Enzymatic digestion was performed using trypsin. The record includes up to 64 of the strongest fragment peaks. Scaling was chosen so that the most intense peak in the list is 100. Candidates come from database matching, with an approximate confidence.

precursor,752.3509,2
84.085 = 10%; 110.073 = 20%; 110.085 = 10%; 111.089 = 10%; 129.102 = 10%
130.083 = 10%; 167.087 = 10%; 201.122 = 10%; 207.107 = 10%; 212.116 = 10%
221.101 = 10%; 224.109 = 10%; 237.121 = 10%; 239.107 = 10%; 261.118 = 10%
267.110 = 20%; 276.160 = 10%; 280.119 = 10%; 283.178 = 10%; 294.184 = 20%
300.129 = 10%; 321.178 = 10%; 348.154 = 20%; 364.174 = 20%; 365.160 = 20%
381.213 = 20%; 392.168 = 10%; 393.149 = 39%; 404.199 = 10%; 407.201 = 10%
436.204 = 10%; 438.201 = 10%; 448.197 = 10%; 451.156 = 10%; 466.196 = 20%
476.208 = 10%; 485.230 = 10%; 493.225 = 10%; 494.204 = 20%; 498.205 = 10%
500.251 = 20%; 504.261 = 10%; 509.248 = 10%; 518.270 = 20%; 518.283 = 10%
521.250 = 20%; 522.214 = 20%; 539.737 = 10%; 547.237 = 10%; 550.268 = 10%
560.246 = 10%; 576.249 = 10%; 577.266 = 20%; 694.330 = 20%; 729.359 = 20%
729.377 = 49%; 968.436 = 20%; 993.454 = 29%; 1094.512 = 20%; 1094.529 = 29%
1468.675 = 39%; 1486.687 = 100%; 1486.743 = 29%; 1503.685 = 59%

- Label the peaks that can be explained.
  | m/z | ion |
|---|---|
| 110.073 | immonium H |
| 129.102 | y1-H2O |
| 130.083 | y1-NH3 |
| 294.184 | y2 |
| 364.174 | y3-NH3 |
| 381.213 | y3 |
| 392.168 | b4-H2O |
| 393.149 | b4-NH3 |
| 438.201 | y7-NH3++ |
| 476.208 | int(TYPN) |
| 493.225 | b5-H2O |
| 494.204 | b5-NH3 |
| 500.251 | y4-H2O |
| 518.270 | y4 |
| 729.359 | y6 |
| 968.436 | b9-H2O |
| 993.454 | y8 |
| 1094.529 | y9 |
| 1503.685 | precursor |

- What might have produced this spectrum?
  QSGHTTYPNHSFK - secure, 99%

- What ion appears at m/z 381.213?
  At m/z 381.213: y3, corresponding to the last 3 residues (SFK), charge 1+.

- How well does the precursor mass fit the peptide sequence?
  Theory gives m/z 752.3524; the error is then -2.0 ppm.

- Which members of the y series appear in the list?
  y2, y3, y4, y6, y8 and y9.